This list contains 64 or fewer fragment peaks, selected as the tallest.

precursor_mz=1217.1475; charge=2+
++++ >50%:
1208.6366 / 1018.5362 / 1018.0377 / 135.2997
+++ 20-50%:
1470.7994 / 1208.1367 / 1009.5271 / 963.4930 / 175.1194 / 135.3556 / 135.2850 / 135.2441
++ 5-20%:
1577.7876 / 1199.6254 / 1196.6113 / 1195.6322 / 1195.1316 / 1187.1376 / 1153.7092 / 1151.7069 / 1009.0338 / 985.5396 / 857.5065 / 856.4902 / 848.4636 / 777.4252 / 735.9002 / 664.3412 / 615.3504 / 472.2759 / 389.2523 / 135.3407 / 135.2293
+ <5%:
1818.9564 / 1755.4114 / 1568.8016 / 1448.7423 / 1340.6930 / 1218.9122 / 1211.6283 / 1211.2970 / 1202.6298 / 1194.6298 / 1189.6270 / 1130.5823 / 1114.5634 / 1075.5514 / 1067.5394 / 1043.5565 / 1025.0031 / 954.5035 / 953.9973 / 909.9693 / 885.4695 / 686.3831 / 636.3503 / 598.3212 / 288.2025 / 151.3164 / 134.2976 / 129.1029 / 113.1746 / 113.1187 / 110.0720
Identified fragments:
1018.54: y18++ isotope
1208.64: precursor-NH3++
1018.04: y18++
963.49: b9
1208.14: precursor-H2O++
1470.80: y13
175.12: y1
1009.53: y18-NH3++
856.49: y8
389.25: y3
735.90: y13++
615.35: y5
1009.03: y18-H2O++
1577.79: b14
664.34: b6
985.54: y9
848.46: b8
777.43: b7
954.50: y17++ isotope
598.32: y5-NH3
1114.56: y10
1075.55: y19++
686.38: y6
954.00: y17++
1818.96: b17
636.35: a6
1448.74: b13
110.07: imm. H
288.20: y2
885.47: y16++
909.97: b17++
1340.69: y12-NH3
1568.80: y14-NH3
Ranking:
1) GLLDQHLADLSREEGLAPETIR (firm)
Formula: C104H173N31O36; Calculated mass: 2432.2660 Da; Share of listed intensity explained: 65%; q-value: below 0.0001; Precursor neutral mass: 2432.280 Da; Order not shown by the fragments: G1-L3, L10-R12, G15-L16, P18-E19

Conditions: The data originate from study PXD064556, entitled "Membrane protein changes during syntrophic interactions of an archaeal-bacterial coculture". The study covers Nitratidesulfovibrio vulgaris str. Hildenborough and Methanococcus maripaludis S2. The proteins had been digested by trypsin. For these measurements the instrument was Orbitrap Exploris 480 and fragmentation was done by HCD.